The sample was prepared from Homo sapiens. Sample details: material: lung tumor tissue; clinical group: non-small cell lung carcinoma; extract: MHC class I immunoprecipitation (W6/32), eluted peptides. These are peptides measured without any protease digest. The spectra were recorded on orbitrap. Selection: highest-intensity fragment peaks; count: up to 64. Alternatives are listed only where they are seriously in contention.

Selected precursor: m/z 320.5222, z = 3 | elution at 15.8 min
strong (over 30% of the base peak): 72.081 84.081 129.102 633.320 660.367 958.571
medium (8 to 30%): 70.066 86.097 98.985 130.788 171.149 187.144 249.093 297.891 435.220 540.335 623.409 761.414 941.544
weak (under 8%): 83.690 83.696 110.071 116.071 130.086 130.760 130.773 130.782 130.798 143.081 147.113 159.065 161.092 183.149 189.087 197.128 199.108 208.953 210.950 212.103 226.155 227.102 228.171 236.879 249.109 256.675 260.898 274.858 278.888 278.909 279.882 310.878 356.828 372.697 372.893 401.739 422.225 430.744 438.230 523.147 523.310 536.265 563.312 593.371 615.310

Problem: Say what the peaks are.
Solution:
147.113: y1
161.092: y3^2+
422.225: y4
536.265: y5
633.320: y6
761.414: y7
430.744: y8^2+
129.102: y1-H2O
130.086: y1-NH3
615.310: y6-H2O
372.697: y7-NH3^2+
171.149: a2
70.066: immonium P
72.081: immonium V
84.081: immonium K-NH3

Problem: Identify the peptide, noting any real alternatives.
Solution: VVKPNTSSK
Estimated probability: 99%

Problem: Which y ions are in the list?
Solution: y1, y3, y4, y5, y6, y7 and y8.

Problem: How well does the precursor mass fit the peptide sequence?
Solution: The theoretical value, m/z 320.5222, yields a relative error of 0.0 ppm.

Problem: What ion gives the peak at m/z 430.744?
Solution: mz=430.744; ion=y8^2+; description=the last 8 residues (VKPNTSSK), charge 2+